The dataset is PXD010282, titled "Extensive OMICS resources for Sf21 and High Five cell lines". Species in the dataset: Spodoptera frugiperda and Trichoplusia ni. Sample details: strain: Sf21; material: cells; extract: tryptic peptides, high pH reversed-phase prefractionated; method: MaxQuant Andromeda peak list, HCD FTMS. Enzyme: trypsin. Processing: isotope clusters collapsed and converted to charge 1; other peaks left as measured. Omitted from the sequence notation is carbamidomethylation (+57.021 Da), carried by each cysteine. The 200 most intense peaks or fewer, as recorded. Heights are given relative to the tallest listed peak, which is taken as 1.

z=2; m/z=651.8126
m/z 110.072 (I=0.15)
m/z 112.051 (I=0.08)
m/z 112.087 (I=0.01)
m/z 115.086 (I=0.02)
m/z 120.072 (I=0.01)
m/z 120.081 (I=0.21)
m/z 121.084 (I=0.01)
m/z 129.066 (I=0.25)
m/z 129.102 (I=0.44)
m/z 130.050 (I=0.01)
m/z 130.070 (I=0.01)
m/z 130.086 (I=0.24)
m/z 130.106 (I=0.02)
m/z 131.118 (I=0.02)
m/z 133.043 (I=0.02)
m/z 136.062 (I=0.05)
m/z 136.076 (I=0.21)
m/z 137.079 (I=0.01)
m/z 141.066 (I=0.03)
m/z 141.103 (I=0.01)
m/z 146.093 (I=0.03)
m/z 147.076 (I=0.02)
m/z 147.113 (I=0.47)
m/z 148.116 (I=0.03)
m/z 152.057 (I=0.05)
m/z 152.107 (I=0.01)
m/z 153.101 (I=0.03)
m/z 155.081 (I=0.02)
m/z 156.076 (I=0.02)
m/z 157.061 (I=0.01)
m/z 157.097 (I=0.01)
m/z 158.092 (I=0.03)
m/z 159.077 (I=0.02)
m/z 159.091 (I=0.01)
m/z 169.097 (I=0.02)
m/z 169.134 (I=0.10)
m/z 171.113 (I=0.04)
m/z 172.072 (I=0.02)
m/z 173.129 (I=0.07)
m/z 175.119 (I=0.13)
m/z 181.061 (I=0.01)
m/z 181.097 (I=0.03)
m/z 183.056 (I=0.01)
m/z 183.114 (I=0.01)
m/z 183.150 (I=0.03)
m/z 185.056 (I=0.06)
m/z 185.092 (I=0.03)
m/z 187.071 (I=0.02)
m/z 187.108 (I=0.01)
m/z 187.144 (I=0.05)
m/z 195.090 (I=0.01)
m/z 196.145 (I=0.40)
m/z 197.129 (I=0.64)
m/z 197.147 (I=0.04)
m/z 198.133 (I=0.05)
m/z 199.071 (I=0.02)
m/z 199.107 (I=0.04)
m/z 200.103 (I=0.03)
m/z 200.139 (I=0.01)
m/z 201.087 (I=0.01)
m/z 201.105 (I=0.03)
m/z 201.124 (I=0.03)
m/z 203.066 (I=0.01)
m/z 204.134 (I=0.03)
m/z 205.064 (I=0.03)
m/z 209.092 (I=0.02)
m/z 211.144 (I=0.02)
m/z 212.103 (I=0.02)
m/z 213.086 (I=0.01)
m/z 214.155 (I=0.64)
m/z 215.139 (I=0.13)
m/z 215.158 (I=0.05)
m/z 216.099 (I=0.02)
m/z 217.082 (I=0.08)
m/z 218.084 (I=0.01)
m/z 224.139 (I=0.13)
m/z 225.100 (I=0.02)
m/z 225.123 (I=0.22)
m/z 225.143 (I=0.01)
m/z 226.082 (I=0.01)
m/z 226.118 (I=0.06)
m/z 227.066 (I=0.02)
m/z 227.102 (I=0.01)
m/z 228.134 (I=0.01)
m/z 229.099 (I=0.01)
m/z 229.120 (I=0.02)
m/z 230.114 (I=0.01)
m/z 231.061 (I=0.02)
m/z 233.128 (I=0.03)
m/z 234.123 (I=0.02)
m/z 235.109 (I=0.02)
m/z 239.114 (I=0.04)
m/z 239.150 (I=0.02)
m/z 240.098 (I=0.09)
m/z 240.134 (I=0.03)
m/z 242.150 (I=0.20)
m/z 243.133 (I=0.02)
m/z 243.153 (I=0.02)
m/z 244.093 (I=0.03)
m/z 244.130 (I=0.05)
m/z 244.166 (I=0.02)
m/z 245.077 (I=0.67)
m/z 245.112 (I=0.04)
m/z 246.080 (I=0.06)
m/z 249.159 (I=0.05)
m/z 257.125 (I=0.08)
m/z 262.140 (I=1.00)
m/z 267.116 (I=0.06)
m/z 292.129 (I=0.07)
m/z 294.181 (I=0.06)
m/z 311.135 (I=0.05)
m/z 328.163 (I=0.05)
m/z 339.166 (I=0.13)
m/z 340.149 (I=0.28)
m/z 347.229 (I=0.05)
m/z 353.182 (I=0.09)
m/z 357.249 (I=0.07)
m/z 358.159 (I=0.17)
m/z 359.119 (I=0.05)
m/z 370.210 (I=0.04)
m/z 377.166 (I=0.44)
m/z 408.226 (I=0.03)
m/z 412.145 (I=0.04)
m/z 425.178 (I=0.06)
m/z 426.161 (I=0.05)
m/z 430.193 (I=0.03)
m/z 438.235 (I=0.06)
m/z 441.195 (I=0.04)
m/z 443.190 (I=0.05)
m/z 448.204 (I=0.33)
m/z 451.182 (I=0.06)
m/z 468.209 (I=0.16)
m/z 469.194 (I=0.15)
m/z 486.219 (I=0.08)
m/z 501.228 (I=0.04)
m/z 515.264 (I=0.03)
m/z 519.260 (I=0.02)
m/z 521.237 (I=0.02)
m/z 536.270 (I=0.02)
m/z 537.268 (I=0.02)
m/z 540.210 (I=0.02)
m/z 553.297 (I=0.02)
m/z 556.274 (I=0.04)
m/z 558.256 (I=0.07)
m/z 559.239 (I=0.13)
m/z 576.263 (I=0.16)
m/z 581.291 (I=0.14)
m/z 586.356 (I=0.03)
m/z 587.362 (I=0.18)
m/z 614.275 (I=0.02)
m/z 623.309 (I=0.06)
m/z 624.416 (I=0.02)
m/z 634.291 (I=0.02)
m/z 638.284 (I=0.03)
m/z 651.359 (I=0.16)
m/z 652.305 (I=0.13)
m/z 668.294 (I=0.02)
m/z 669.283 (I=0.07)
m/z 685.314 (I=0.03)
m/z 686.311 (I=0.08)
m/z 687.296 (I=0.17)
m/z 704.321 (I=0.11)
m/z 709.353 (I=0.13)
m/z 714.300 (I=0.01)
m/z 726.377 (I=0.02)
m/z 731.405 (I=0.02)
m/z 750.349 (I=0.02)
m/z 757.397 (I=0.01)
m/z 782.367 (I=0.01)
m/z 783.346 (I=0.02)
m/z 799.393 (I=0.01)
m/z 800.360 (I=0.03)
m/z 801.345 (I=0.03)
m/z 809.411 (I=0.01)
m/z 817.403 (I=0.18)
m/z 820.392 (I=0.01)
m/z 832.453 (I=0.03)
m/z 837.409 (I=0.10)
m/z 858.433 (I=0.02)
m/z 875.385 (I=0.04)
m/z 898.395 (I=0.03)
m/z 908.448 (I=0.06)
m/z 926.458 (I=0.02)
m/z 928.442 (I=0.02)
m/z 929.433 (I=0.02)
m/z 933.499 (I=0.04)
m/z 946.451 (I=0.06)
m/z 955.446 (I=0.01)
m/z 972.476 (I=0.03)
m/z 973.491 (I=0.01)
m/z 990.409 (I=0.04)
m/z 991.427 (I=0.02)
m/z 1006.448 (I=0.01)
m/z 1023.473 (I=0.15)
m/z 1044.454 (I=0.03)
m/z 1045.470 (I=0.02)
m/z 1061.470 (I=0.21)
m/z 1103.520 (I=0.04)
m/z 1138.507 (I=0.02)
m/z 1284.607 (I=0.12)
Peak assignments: 147.113 is y1, 262.140 is y2, 377.166 is y3, 448.204 is y4, 576.263 is y5, 704.321 is y6, 817.403 is y7, 946.451 is y8, 1061.470 is y9, 242.150 is b2, 486.219 is b4, 926.458 is b8, 129.102 is y1-H2O, 130.086 is y1-NH3, 244.130 is y2-H2O, 245.112 is y2-NH3, 430.193 is y4-H2O, 558.256 is y5-H2O, 559.239 is y5-NH3, 686.311 is y6-H2O, 687.296 is y6-NH3, 799.393 is y7-H2O, 928.442 is y8-H2O, 1044.454 is y9-NH3, 224.139 is b2-H2O, 225.123 is b2-NH3, 339.166 is b3-H2O, 340.149 is b3-NH3, 468.209 is b4-H2O, 469.194 is b4-NH3, 581.291 is b5-H2O, 709.353 is b6-H2O, 837.409 is b7-H2O, 908.448 is b8-H2O, 1023.473 is b9-H2O, 1138.507 is b10-H2O, 214.155 is a2, 159.077 is int. AN(+0.98)-CO, 187.071 is int. AN(+0.98), 200.103 is int. QA, 201.124 is int. ID-CO, 203.066 is int. N(+0.98)D-CO, 215.139 is int. EL-CO, 217.082 is int. DE-CO, 227.066 is int. DE-H2O, 229.120 is int. ID, 231.061 is int. N(+0.98)D, 243.133 is int. EL, 245.077 is int. DE, 257.125 is int. QQ, 328.163 is int. QQA, 358.159 is int. IDE, 370.210 is int. LQQ, 443.190 is int. QQAN(+0.98), 148.116 is y1 M+1, 215.158 is a2 M+1, 218.084 is int. DE-CO M+1, 225.143 is b2-H2O M+1, 243.153 is b2 M+1, 246.080 is int. DE M+1
Call: QIDELQQAN(+0.98)DK
Probability: 99%
Modifications: deamidation on N9
Precursor error: +0.6 ppm
Explained intensity: 57%
Bond coverage: 9 of 10
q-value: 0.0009
Measured neutral mass: 1301.611 Da
Stretches of unproven order: Q1-I2